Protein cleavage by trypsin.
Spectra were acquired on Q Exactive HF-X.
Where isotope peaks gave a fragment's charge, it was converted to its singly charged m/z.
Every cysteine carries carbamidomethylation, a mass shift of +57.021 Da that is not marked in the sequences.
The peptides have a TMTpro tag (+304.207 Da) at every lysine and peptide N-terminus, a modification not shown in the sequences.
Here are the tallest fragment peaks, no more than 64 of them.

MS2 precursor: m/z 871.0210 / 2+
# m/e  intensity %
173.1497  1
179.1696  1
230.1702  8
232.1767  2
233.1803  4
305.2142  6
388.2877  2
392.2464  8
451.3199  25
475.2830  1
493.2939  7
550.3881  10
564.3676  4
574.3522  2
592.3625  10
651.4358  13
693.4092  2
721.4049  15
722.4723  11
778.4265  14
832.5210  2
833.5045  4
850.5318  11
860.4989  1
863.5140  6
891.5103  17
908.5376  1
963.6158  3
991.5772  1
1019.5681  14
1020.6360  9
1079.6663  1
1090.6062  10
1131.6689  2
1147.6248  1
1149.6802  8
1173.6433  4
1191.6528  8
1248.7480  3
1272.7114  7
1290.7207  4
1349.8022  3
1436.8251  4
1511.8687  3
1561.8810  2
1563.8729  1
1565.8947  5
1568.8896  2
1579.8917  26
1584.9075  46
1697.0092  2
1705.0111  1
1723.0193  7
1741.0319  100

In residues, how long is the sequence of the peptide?
Residues: 11.

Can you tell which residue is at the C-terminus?
Lysine, written K.

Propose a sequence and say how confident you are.
STVEGIQATVK, probability 0.99

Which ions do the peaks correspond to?
451.3199: y1
550.3881: y2
651.4358: y3
722.4723: y4
850.5318: y5
963.6158: y6
1020.6360: y7
1149.6802: y8
1248.7480: y9
1349.8022: y10
392.2464: b1
493.2939: b2
592.3625: b3
721.4049: b4
778.4265: b5
891.5103: b6
1019.5681: b7
1090.6062: b8
1191.6528: b9
1290.7207: b10
832.5210: y5-H2O
833.5045: y5-NH3
1131.6689: y8-H2O
475.2830: b2-H2O
574.3522: b3-H2O
1173.6433: b9-H2O
1272.7114: b10-H2O
564.3676: a3
693.4092: a4
863.5140: a6
991.5772: a7
1741.0319: precursor
305.2142: tag ion

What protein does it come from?
Vinculin (VCL, A0A9F2N7E9), residues 656 to 666.

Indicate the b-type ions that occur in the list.
b1, b2, b3, b4, b5, b6, b7, b8, b9 and b10.

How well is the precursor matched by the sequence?
The calculated m/z equals 871.0212; accordingly, the error equals -0.2 ppm.

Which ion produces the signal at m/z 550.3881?
The annotation at m/z 550.3881 is y2, which stands for the last 2 residues (VK), charge 1+.